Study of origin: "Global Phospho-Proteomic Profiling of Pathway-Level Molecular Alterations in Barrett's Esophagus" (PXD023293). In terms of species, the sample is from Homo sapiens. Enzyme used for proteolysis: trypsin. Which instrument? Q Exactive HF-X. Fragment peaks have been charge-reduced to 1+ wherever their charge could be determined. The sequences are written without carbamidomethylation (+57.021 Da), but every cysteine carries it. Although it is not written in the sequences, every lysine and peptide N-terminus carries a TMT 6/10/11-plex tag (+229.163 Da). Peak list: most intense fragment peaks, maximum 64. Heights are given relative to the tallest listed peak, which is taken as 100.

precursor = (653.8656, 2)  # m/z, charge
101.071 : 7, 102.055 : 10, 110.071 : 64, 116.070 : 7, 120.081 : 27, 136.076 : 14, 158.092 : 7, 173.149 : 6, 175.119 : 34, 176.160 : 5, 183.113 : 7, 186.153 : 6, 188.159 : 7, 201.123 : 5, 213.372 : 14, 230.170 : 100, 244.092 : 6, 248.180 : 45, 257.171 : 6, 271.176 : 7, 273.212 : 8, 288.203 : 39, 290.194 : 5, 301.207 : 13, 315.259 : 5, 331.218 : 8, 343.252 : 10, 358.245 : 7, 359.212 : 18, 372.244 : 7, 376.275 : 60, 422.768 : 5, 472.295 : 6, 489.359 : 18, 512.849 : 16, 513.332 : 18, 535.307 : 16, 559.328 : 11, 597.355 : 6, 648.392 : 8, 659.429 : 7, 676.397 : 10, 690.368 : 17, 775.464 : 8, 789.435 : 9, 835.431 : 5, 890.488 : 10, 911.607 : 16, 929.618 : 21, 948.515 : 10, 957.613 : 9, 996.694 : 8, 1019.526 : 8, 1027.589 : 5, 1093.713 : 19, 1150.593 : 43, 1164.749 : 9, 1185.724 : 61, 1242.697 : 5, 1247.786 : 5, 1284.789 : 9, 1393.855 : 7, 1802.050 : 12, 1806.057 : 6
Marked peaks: y1 (175.12), y2 (288.20), y7 (835.43), y8 (948.52), b1 (359.21), b2 (472.30), b3 (559.33), b4 (690.37), b5 (789.44), b6 (890.49), b7 (1019.53), y1-NH3 (158.09), y2-NH3 (271.18), a1 (331.22), immonium E (102.06), intact tag (230.17)
Peptide call: ELSMVTELR
Confidence in the match: 99%
Other contenders: n/a
Mods: only the fixed ones
Formula: C53[13C]4H100N13[15N]O18S
Precursor error: +0.1 ppm
Protein match: Golgin subfamily B member 1 (GOLGB1, Q14789)
Taxon: Homo sapiens
Precursor neutral mass: 1305.717 Da